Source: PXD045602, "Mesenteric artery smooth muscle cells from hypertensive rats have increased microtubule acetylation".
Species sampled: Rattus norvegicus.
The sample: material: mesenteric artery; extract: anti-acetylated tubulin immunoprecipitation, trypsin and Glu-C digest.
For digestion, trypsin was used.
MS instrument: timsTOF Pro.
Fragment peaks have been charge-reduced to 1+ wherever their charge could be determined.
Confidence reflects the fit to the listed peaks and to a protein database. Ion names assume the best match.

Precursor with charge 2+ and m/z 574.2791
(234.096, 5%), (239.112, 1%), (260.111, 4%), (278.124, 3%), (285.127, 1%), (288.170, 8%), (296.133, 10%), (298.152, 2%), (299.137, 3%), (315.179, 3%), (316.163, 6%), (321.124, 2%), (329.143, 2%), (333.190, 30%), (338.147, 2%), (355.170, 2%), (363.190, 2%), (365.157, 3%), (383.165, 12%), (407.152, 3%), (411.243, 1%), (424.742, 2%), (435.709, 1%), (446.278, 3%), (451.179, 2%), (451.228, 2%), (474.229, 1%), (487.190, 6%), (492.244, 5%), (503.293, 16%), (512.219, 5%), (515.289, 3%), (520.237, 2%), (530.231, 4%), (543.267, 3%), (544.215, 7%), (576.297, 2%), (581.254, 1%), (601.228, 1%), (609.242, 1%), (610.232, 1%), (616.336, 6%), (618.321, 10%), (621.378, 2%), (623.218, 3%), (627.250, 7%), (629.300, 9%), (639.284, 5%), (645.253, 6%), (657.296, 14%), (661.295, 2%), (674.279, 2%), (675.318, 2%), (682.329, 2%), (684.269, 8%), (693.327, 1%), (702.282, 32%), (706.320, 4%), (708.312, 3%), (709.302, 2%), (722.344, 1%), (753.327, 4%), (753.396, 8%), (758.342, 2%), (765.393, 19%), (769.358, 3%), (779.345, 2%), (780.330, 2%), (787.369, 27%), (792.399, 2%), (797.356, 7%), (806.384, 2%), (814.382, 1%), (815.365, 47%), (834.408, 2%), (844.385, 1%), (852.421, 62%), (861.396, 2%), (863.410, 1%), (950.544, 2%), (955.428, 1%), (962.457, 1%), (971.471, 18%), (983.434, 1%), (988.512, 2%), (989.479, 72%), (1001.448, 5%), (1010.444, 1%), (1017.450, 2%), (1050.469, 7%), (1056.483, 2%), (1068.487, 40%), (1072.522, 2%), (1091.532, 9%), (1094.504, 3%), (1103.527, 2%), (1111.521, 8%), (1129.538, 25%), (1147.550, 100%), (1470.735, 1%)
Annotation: 333.190 -> y2; 446.278 -> y3; 503.293 -> y4; 618.321 -> y5; 765.393 -> y6; 852.421 -> y7; 989.479 -> y8; 296.133 -> b3; 383.165 -> b4; 530.231 -> b5; 645.253 -> b6; 702.282 -> b7; 815.365 -> b8; 1001.448 -> b9; 315.179 -> y2-H2O; 316.163 -> y2-NH3; 834.408 -> y7-H2O; 971.471 -> y8-H2O; 1072.522 -> y9-H2O; 278.124 -> b3-H2O; 365.157 -> b4-H2O; 512.219 -> b5-H2O; 627.250 -> b6-H2O; 684.269 -> b7-H2O; 797.356 -> b8-H2O; 983.434 -> b9-H2O; 355.170 -> a4; 787.369 -> a8; 1147.550 -> precursor; 239.112 -> internal TH; 407.152 -> internal SFDG; 487.190 -> internal HSFD
ID: GTHSFDGIWK (almost certain)
Formula: C53H74N14O15
Calculated monoisotopic mass: 1146.5458 Da
Precursor error: -1.9 ppm
Intensity explained: 67%
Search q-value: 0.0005
Protein match: Caveolin-1 (Cav1, P41350)
Organism: Rattus norvegicus
Residues the ladder does not order: G1-T2